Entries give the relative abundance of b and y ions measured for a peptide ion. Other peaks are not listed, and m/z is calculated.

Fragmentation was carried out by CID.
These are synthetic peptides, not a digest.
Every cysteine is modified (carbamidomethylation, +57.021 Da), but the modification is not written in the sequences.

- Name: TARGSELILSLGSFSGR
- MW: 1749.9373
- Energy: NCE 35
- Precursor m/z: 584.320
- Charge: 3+
Peak m/z & rel_int & Annotation \\
173.0921 & 113 & b2 \\
175.1190 & 259 & y1 \\
232.1404 & 960 & y2 \\
237.1270 & 53 & b5^2 \\
277.1401 & 217 & y5^2 \\
319.1725 & 1124 & y3 \\
329.1932 & 179 & b3 \\
358.1903 & 231 & b7^2 \\
362.1928 & 245 & y7^2 \\
386.2146 & 241 & b4 \\
405.7089 & 391 & y8^2 \\
414.7323 & 782 & b8^2 \\
462.2509 & 992 & y9^2 \\
466.2408 & 2010 & y4 \\
471.2744 & 2410 & b9^2 \\
473.2467 & 353 & b5 \\
514.7904 & 1227 & b10^2 \\
518.7929 & 764 & y10^2 \\
553.2729 & 3352 & y5 \\
571.3324 & 7354 & b11^2 \\
575.3350 & 5181 & y11^2 \\
599.8431 & 1396 & b12^2 \\
602.2892 & 341 & b6 \\
610.2944 & 10000 & y6 \\
643.3591 & 3062 & b13^2 \\
683.3723 & 608 & y13^2 \\
711.8830 & 712 & y14^2 \\
715.3734 & 752 & b7 \\
716.8934 & 2349 & b14^2 \\
723.3784 & 1144 & y7 \\
760.4094 & 2852 & b15^2 \\
788.9201 & 778 & b16^2 \\
810.4105 & 1372 & y8 \\
825.4521 & 317 & y16^2 \\
828.4574 & 1245 & b8 \\
923.4945 & 377 & y9 \\
941.5414 & 567 & b9 \\
1028.5735 & 397 & b10 \\
1036.5786 & 97 & y10 \\
1141.6576 & 45 & b11 \\
1149.6626 & 14 & y11 \\
1198.6790 & 14 & b12 \\
1519.8115 & 11 & b15 \\

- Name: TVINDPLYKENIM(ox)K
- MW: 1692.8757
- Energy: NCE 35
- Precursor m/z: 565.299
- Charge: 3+
Peak m/z & rel_int & Annotation \\
201.1234 & 580 & b2 \\
204.1198 & 1 & y3^2 \\
261.1412 & 4 & y4^2 \\
294.1482 & 10 & y2 \\
314.2074 & 76 & b3 \\
389.7100 & 19 & y6^2 \\
407.2323 & 7 & y3 \\
428.2504 & 33 & b4 \\
471.2417 & 24 & y7^2 \\
521.2752 & 25 & y4 \\
522.7899 & 8 & b9^2 \\
543.2773 & 148 & b5 \\
576.3101 & 563 & y9^2 \\
587.3112 & 8 & b10^2 \\
633.8235 & 138 & y10^2 \\
644.3326 & 12 & b11^2 \\
650.3178 & 16 & y5 \\
690.8450 & 1115 & y11^2 \\
700.8746 & 2 & b12^2 \\
747.3871 & 10000 & y12^2 \\
753.4141 & 49 & b7 \\
774.3923 & 7 & b13^2 \\
778.4128 & 11 & y6 \\
796.9213 & 39 & y13^2 \\
916.4775 & 6 & b8 \\
941.4761 & 8 & y7 \\
1044.5724 & 1 & b9 \\
1054.5602 & 1 & y8 \\
1151.6129 & 5 & y9 \\
1266.6399 & 1 & y10 \\

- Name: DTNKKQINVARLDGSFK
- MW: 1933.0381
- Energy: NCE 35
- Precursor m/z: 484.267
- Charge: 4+
Peak m/z & rel_int & Annotation \\
147.1128 & 359 & y1 \\
191.1103 & 37 & y3^2 \\
196.4431 & 53 & b5^3 \\
217.0819 & 600 & b2 \\
230.1135 & 18 & b4^2 \\
239.1293 & 51 & b6^3 \\
274.8205 & 56 & y7^3 \\
277.1345 & 70 & y5^2 \\
294.1610 & 393 & b5^2 \\
294.1812 & 393 & y2 \\
298.4995 & 50 & y8^3 \\
331.1248 & 202 & b3 \\
331.5223 & 202 & y9^3 \\
333.6765 & 64 & y6^2 \\
358.1903 & 420 & b6^2 \\
369.5366 & 154 & y10^3 \\
381.2133 & 100 & y3 \\
407.2313 & 318 & y11^3 \\
411.7271 & 364 & y7^2 \\
414.7323 & 611 & b7^2 \\
423.5739 & 537 & b11^3 \\
438.2347 & 2288 & y4 \\
447.2456 & 2974 & y8^2 \\
449.9175 & 581 & y12^3 \\
459.2198 & 709 & b4 \\
461.2685 & 629 & b12^3 \\
471.7538 & 782 & b8^2 \\
492.6158 & 762 & y13^3 \\
496.7798 & 2952 & y9^2 \\
499.6108 & 1783 & b13^3 \\
518.6180 & 307 & b14^3 \\
521.2880 & 221 & b9^2 \\
535.3141 & 2729 & y14^3 \\
547.6287 & 1689 & b15^3 \\
553.2617 & 407 & y5 \\
553.8013 & 5625 & y10^2 \\
573.3284 & 10000 & y15^3 \\
587.3148 & 2030 & b5 \\
596.6515 & 2106 & b16^3 \\
607.0110 & 1121 & y16^3 \\
610.3433 & 5117 & y11^2 \\
634.8571 & 145 & b11^2 \\
666.3457 & 660 & y6 \\
674.3726 & 1636 & y12^2 \\
691.3992 & 151 & b12^2 \\
715.3734 & 233 & b6 \\
738.4201 & 1237 & y13^2 \\
748.9126 & 112 & b13^2 \\
777.4233 & 428 & b14^2 \\
820.9394 & 3123 & b15^2 \\
822.4468 & 621 & y7 \\
828.4574 & 98 & b7 \\
893.4839 & 106 & y8 \\
894.4736 & 71 & b16^2 \\
942.5003 & 10 & b8 \\
992.5524 & 30 & y9 \\
1041.5687 & 6 & b9 \\
1106.5953 & 13 & y10 \\
1219.6793 & 8 & y11 \\
1381.7910 & 6 & b12 \\

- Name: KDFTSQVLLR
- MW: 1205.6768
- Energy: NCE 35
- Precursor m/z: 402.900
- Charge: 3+
Peak m/z & rel_int & Annotation \\
144.6051 & 2 & y2^2 \\
175.1190 & 4038 & y1 \\
201.1472 & 1521 & y3^2 \\
244.1292 & 141 & b2 \\
246.6263 & 89 & b4^2 \\
250.6814 & 2469 & y4^2 \\
288.2030 & 4800 & y2 \\
290.1423 & 275 & b5^2 \\
314.7107 & 3706 & y5^2 \\
354.1716 & 4011 & b6^2 \\
358.2267 & 595 & y6^2 \\
391.1976 & 5640 & b3 \\
401.2871 & 4 & y3 \\
403.7058 & 7 & b7^2 \\
408.7505 & 115 & y7^2 \\
460.2478 & 3174 & b8^2 \\
482.2847 & 118 & y8^2 \\
492.2453 & 1931 & b4 \\
500.3555 & 10000 & y4 \\
516.7899 & 522 & b9^2 \\
539.7982 & 123 & y9^2 \\
579.2773 & 3931 & b5 \\
628.4141 & 891 & y5 \\
707.3359 & 5879 & b6 \\
715.4461 & 24 & y6 \\
806.4043 & 1118 & b7 \\
816.4938 & 21 & y7 \\
919.4883 & 24 & b8 \\

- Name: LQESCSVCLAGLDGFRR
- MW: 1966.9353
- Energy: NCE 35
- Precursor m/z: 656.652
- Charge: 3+
Peak m/z & rel_int & Annotation \\
242.1499 & 612 & b2 \\
268.1586 & 134 & y4^2 \\
325.6721 & 15 & y5^2 \\
331.2201 & 4 & y2 \\
371.1925 & 242 & b3 \\
382.2141 & 4 & y6^2 \\
410.7249 & 50 & y7^2 \\
446.2434 & 29 & y8^2 \\
458.2245 & 51 & b4 \\
502.7854 & 44 & y9^2 \\
535.3099 & 115 & y4 \\
582.8008 & 194 & y10^2 \\
618.2552 & 38 & b5 \\
632.3350 & 99 & y11^2 \\
650.3369 & 101 & y5 \\
675.8510 & 436 & y12^2 \\
705.2872 & 20 & b6 \\
755.8663 & 362 & y13^2 \\
763.4210 & 15 & y6 \\
799.3823 & 2119 & y14^2 \\
804.3557 & 30 & b7 \\
820.4424 & 14 & y7 \\
863.9036 & 10000 & y15^2 \\
891.4796 & 6 & y8 \\
897.4191 & 17 & b16^2 \\
927.9329 & 232 & y16^2 \\
964.3863 & 7 & b8 \\
1004.5636 & 2 & y9 \\
1077.4703 & 10 & b9 \\
1148.5074 & 5 & b10 \\
1164.5942 & 1 & y10 \\
1205.5289 & 2 & b11 \\
1318.6130 & 2 & b12 \\
1433.6399 & 14 & b13 \\
1490.6614 & 1 & b14 \\

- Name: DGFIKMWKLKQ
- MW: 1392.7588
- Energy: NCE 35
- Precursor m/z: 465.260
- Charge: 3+
Peak m/z & rel_int & Annotation \\
138.0893 & 9 & y2^2 \\
147.0764 & 1581 & y1 \\
173.0557 & 806 & b2 \\
194.6314 & 194 & y3^2 \\
258.6788 & 331 & y4^2 \\
275.1714 & 1771 & y2 \\
281.1552 & 28 & b5^2 \\
320.1241 & 2155 & b3 \\
346.6754 & 250 & b6^2 \\
351.7185 & 654 & y5^2 \\
388.2554 & 2716 & y3 \\
417.2387 & 1464 & y6^2 \\
433.2082 & 909 & b4 \\
439.7151 & 750 & b7^2 \\
481.2862 & 5175 & y7^2 \\
503.7626 & 74 & b8^2 \\
516.3504 & 2204 & y4 \\
537.8282 & 10000 & y8^2 \\
560.3046 & 671 & b9^2 \\
561.3031 & 173 & b5 \\
611.3625 & 9714 & y9^2 \\
624.3521 & 7929 & b10^2 \\
639.8732 & 3088 & y10^2 \\
692.3436 & 694 & b6 \\
702.4297 & 1366 & y5 \\
833.4702 & 1619 & y6 \\
878.4229 & 554 & b7 \\
961.5652 & 119 & y7 \\
1006.5179 & 199 & b8 \\
1074.6493 & 6 & y8 \\
1119.6019 & 306 & b9 \\

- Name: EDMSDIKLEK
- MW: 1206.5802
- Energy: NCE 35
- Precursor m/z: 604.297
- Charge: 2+
Peak m/z & rel_int & Annotation \\
245.0768 & 926 & b2 \\
276.1554 & 1263 & y2 \\
373.2263 & 253 & y6^2 \\
376.1173 & 435 & b3 \\
389.2395 & 1339 & y3 \\
410.1813 & 259 & b7^2 \\
416.7424 & 869 & y7^2 \\
463.1493 & 168 & b4 \\
482.2626 & 10000 & y8^2 \\
517.3344 & 2683 & y4 \\
531.2446 & 1144 & b9^2 \\
539.7761 & 1495 & y9^2 \\
578.1763 & 1335 & b5 \\
630.4185 & 3423 & y5 \\
691.2603 & 846 & b6 \\
745.4454 & 2454 & y6 \\
819.3553 & 175 & b7 \\
832.4775 & 4133 & y7 \\
932.4393 & 1355 & b8 \\
963.5179 & 1661 & y8 \\
1061.4819 & 2201 & b9 \\
1078.5449 & 505 & y9 \\

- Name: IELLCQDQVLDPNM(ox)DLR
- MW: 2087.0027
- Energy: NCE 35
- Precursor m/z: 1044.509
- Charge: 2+
Peak m/z & rel_int & Annotation \\
356.2180 & 197 & b3 \\
403.2299 & 131 & y3 \\
469.3021 & 140 & b4 \\
495.2397 & 8 & y8^2 \\
550.2654 & 206 & y4 \\
608.8032 & 6 & y10^2 \\
629.3327 & 134 & b5 \\
664.3083 & 128 & y5 \\
666.3167 & 17 & y11^2 \\
730.3459 & 37 & y12^2 \\
757.3913 & 233 & b6 \\
761.3610 & 10000 & y6 \\
810.3613 & 360 & y13^2 \\
866.9033 & 389 & y14^2 \\
872.4182 & 638 & b7 \\
876.3880 & 7051 & y7 \\
923.4453 & 710 & y15^2 \\
989.4720 & 4036 & y8 \\
1000.4768 & 753 & b8 \\
1088.5405 & 1367 & y9 \\
1099.5452 & 2859 & b9 \\
1212.6293 & 3259 & b10 \\
1216.5990 & 754 & y10 \\
1327.6562 & 4741 & b11 \\
1331.6260 & 895 & y11 \\
1424.7090 & 39 & b12 \\
1459.6846 & 533 & y12 \\
1538.7520 & 157 & b13 \\
1619.7152 & 763 & y13 \\
1685.7874 & 153 & b14 \\
1732.7993 & 63 & y14 \\
1800.8142 & 167 & b15 \\
1845.8833 & 32 & y15 \\
1913.8983 & 278 & b16 \\